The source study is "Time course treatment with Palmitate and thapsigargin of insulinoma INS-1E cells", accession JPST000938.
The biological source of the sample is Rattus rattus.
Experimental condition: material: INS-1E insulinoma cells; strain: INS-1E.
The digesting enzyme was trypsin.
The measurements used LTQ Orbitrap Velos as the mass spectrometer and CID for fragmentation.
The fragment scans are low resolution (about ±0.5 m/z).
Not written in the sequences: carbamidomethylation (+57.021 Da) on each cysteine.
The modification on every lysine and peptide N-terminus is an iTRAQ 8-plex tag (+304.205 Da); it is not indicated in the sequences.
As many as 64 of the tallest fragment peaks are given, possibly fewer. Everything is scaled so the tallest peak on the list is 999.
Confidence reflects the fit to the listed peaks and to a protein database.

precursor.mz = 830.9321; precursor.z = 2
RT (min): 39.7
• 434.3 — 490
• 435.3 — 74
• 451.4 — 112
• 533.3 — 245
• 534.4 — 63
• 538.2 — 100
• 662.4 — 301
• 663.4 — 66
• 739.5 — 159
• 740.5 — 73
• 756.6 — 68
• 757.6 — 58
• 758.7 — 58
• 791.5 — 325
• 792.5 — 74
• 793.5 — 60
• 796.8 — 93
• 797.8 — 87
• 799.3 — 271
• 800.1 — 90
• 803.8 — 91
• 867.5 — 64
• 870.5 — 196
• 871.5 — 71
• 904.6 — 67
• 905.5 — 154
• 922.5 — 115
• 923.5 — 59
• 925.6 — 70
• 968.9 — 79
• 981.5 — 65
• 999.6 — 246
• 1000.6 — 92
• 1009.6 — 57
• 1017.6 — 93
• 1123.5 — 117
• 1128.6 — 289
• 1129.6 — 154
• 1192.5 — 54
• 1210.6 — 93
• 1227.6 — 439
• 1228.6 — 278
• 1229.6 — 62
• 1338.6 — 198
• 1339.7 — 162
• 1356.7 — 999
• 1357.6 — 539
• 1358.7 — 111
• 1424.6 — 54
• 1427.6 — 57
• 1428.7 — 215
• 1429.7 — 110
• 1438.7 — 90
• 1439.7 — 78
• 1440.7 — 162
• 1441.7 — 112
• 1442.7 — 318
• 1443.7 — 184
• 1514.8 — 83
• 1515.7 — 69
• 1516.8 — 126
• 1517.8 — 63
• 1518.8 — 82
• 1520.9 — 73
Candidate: EVEENW[Dioxidation]SK
Chance of being right: 90%
Modifications: dioxidation on W6
Chemical formula: C58[13C]14H113N17[15N]2O25
Monoisotopic mass: 1659.8565 Da
Mass error: -4.1 ppm
Bonds covered: 7 of 7
Order not shown by the fragments: none
Matched peaks:
| m/z | ion |
|---|---|
| 434.3 | b1 |
| 1227.6 | y7 |
| 791.5 | b4 |
| 662.4 | b3 |
| 1128.6 | y6 |
| 1228.6 | y7 iso1 |
| 999.6 | y5 |
| 533.3 | b2 |
| 870.5 | y4 |
| 739.5 | y3-NH3 |
| 905.5 | b5 |
| 1129.6 | y6 iso1 |
| 1123.5 | b6 |
| 451.4 | y1 |
| 1210.6 | b7 |
| 1000.6 | y5 iso1 |
| 792.5 | b4 iso1 |
| 435.3 | b1 iso1 |
| 740.5 | y3-NH3 iso1 |
| 871.5 | y4 iso1 |
| 756.6 | y3 |
| 663.4 | b3 iso1 |
| 981.5 | y5-H2O |
| 534.4 | b2 iso1 |
| 1192.5 | b7-H2O |